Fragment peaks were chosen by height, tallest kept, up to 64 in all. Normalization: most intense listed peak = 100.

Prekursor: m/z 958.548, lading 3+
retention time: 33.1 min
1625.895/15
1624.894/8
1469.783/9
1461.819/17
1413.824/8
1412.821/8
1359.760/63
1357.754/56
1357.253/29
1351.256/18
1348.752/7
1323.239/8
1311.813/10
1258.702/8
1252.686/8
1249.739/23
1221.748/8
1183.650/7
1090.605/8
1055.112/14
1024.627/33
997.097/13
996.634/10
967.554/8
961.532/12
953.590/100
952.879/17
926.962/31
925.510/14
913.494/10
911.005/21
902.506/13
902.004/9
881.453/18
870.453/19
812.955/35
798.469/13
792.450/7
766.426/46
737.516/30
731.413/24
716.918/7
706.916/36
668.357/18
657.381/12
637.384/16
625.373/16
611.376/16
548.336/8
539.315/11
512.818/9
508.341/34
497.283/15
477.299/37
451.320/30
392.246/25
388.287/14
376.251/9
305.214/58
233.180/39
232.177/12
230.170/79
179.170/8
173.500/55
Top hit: [+304.2071]-K[+304.2071]TDAPQPDVK[+304.2071]DEEGK[+304.2071]
Confidence: firm
Close rivals: none found
Share of listed intensity explained: 49% | Backbone bonds with an ion: 11 of 14 | From protein: Calnexin (Canx, P35565) | Species: Rattus norvegicus
Matched peaks:
intact tag: 305.21
y1: 451.32
b3^2+: 477.30
y2: 508.34
b4^2+: 512.82
int. K[+304.2071]D: 548.34
b6^2+: 625.37
y3: 637.38
y6^2+: 657.38
y7^2+: 706.92
b8^2+: 731.41
b1: 737.52
y4: 766.43
y9^2+: 812.96
y5: 881.45
y11^2+: 925.51
precursor-NH3^3+: 952.88
b3: 953.59
a4: 996.63
b10^2+: 997.10
b4: 1024.63
b13^2+: 1183.65
a6: 1221.75
b6: 1249.74
y7: 1412.82
y7 iso1: 1413.82
b8: 1461.82
y9: 1624.89

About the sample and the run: Sample origin: Rattus norvegicus. Recorded for this sample: material: whole brain. The proteins were cleaved with trypsin. Fragment spectra were generated by HCD and measured on Orbitrap Fusion.